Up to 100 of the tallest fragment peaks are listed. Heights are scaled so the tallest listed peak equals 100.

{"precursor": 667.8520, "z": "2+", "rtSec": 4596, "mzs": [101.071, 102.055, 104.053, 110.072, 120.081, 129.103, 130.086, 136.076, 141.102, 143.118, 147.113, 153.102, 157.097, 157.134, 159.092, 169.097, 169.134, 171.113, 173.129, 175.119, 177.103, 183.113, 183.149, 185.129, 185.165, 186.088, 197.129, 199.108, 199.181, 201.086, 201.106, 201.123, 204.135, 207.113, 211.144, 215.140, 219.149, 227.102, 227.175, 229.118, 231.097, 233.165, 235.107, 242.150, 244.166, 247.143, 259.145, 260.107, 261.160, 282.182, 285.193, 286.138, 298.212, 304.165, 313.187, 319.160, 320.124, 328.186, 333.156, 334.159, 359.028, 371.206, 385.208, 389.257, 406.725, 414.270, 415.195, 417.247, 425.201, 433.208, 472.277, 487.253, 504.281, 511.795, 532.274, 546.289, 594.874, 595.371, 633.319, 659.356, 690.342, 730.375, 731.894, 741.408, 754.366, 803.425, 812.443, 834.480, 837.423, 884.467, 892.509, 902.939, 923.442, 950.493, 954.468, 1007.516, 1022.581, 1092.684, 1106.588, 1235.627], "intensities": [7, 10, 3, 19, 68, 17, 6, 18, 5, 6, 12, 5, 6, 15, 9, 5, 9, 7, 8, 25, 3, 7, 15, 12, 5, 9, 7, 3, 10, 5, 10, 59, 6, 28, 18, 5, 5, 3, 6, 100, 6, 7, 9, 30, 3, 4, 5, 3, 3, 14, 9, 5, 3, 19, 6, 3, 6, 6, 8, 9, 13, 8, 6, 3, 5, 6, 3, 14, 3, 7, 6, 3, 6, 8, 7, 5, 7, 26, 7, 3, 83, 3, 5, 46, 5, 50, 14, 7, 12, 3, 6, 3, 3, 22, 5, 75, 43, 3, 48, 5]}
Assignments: 175.119 = y1 +R | 304.165 = y2 +E | 417.247 = y3 +I | 633.319 = y5 +TD | 690.342 = y6 +G | 950.493 = y8 +FL | 1007.516 = y9 +G | 1106.588 = y10 +V | 1235.627 = y11 +E | 229.118 = b2 +VE | 328.186 = b3 +V | 385.208 = b4 +G | 532.274 = b5 +F | 803.425 = b8 +LGT | 201.123 = a2 | 504.281 = a5 | 129.103 = int(VG-CO) | 143.118 = int(LG-CO) | 157.097 = int(VG) | 171.113 = int(LG) | 233.165 = int(FL-CO) | 261.160 = int(FL) | 286.138 = int(EVG) | 433.208 = int(EVGF) | 102.055 = imm E | 120.081 = imm F
Interpretation: VEVGFLGTDIER (99%)
Theoretical neutral mass: 1333.6878 Da | Precursor error: +1.2 ppm | Share of listed intensity explained: 51% | Bond coverage: 11 of 11 | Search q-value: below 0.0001

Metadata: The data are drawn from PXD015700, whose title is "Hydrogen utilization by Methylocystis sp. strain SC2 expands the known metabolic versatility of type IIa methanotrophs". In terms of species, the sample is from Methylocystis hydrogenophila. Enzyme: trypsin. Mass spectrometer used: Q Exactive.